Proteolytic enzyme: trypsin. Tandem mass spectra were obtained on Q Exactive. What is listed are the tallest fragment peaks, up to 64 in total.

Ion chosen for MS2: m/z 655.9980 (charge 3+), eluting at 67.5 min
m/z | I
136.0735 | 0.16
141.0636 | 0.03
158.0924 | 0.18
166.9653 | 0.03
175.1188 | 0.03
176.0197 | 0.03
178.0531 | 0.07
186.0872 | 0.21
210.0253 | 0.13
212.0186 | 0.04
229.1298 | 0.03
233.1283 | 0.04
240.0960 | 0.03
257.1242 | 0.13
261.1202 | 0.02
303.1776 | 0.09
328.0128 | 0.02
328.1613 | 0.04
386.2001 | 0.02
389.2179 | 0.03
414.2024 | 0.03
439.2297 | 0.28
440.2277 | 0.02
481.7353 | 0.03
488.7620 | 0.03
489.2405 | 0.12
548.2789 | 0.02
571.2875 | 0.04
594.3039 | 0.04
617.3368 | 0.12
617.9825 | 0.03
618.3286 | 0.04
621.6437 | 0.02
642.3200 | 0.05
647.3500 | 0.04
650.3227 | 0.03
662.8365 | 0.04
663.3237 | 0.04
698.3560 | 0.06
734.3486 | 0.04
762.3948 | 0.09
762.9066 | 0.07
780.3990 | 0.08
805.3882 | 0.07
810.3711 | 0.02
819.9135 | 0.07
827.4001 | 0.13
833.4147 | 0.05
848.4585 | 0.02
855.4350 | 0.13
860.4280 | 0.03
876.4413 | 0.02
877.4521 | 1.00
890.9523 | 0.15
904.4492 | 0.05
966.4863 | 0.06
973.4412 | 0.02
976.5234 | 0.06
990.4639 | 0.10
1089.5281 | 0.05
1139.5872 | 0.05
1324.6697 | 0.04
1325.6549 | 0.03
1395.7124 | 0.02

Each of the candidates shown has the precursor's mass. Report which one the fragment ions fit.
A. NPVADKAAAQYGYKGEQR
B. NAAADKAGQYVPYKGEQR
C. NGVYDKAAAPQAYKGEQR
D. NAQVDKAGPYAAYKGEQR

Answer: B, NAAADKAGQYVPYKGEQR.

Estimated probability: 99%
Marked peaks:
y1: 175.1188
y2: 303.1776
y4: 489.2405
y5: 617.3368
y6: 780.3990
y7: 877.4521
y7 2+: 439.2297
y8: 976.5234
y8 2+: 488.7620
y9: 1139.5872
y11: 1324.6697
y11 2+: 662.8365
y12: 1395.7124
y12 2+: 698.3560
y13 2+: 762.3948
y14 2+: 819.9135
y15 2+: 855.4350
y16 2+: 890.9523
y16 3+: 594.3039
y17 3+: 617.9825
b2: 186.0872
b3: 257.1242
b4: 328.1613
b6: 571.2875
b7: 642.3200
b9: 827.4001
b9 2+: 414.2024
b10: 990.4639
b11: 1089.5281
y7-NH3: 860.4280
b3-NH3: 240.0960
b9-NH3: 810.3711
b10-NH3: 973.4412
a2: 158.0924
a3: 229.1298
p-NH3 3+: 650.3227
internal-AADK: 386.2001
internal-PYK: 389.2179
immonium Y: 136.0735